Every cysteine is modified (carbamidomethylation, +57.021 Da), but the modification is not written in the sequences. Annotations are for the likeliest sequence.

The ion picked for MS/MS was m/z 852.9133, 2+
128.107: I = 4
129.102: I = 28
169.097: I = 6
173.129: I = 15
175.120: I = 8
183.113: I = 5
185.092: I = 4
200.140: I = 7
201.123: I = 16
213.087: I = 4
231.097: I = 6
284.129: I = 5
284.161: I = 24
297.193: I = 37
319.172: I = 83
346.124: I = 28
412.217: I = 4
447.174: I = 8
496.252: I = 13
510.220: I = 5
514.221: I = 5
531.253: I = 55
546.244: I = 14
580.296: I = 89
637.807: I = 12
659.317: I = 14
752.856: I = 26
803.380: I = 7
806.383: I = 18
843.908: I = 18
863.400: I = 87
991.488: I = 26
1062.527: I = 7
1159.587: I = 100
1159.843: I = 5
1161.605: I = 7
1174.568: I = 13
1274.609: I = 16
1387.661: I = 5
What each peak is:
  169.097 internal PA
  173.129 a2
  175.120 y1
  183.113 b2-18
  185.092 internal DP-28
  200.140 internal AK
  201.123 b2
  213.087 internal DP
  231.097 internal TE
  284.161 b3-18
  297.193 internal PAK
  319.172 y3
  346.124 internal TED
  412.217 internal DPAK
  447.174 internal TTED
  496.252 y9^2
  514.221 y5-17
  531.253 y5
  546.244 b5
  580.296 y11^2
  637.807 y12^2
  659.317 y6
  752.856 y14^2
  803.380 y15^2
  806.383 y7
  843.908 p-18^2
  863.400 y8
  991.488 y9
  1062.527 y10
  1159.587 y11
  1174.568 b11
  1274.609 y12
Top hit: VTTEDPAKGFQPDSGR, probability 99%
PTMs: none
Theoretical neutral mass: 1703.8115 Da
Intensity explained: 93%
Bond coverage: 12 of 15
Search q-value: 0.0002
From protein: Pyruvate carboxylase 1 (pyc-1, O17732)
Residues: 373-388
Organism: Caenorhabditis elegans
Order not fixed by the main ion series: T3-E4, P12-D13, S14-G15

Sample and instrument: Species sampled: Caenorhabditis elegans. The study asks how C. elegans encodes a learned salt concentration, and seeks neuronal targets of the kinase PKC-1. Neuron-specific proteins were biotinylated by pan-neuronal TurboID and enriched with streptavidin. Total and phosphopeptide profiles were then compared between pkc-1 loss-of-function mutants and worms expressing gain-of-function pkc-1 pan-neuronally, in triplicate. Conditions of this sample: material: whole animals, neuronal proteins labelled by TurboID; genotype: pkc-1(nj3) loss of function; pan-neuronal TurboID; time: young adult; extract: streptavidin-enriched proteins, total peptides. Protease for the digest: trypsin. Instrument: Q Exactive HF, HCD.